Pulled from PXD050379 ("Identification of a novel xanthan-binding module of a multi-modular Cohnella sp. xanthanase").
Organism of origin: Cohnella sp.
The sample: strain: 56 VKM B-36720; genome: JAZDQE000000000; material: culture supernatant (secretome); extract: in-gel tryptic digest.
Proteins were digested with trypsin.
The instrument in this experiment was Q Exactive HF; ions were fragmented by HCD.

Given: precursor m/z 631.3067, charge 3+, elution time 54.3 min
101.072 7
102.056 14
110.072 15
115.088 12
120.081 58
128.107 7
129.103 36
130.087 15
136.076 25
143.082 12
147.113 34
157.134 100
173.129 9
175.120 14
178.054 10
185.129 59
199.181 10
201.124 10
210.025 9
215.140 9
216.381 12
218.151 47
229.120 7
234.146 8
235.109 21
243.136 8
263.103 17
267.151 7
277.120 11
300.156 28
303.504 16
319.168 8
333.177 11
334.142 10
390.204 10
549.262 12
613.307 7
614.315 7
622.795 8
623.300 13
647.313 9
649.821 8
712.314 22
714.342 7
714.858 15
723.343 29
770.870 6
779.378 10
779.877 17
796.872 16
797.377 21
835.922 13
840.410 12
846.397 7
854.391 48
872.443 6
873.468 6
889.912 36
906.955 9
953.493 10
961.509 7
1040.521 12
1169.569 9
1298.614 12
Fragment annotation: 147.11 y1 +K; 218.15 y2 +A; 333.18 y3 +D; 712.31 y6 +YTD; 840.41 y7 +K; 953.49 y8 +L; 1040.52 y9 +S; 1169.57 y10 +E; 1298.61 y11 +E; 796.87 y13^2+ +FF; 854.39 y14^2+ +D; 889.91 y15^2+ +A; 185.13 b2 +LA; 300.16 b3 +D; 723.34 b6 +FFE; 129.10 y1-H2O; 130.09 y1-NH3; 201.12 y2-NH3; 714.34 b12-NH3^2+; 157.13 a2; 235.11 internal DF-CO; 263.10 internal DF; 277.12 internal FE; 334.14 internal ADF; 102.06 imm(E); 120.08 imm(F); 136.08 imm(Y); 797.38 y13^2+ 13C
Top candidate: LADFFEESLKYTDDAK (prob. 0.99)
Modifications: none | Chemical formula: C86H126N18O30 | Monoisotopic mass: 1890.8887 Da | Share of listed intensity explained: 67% | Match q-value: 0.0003 | Neutral mass: 1890.898 Da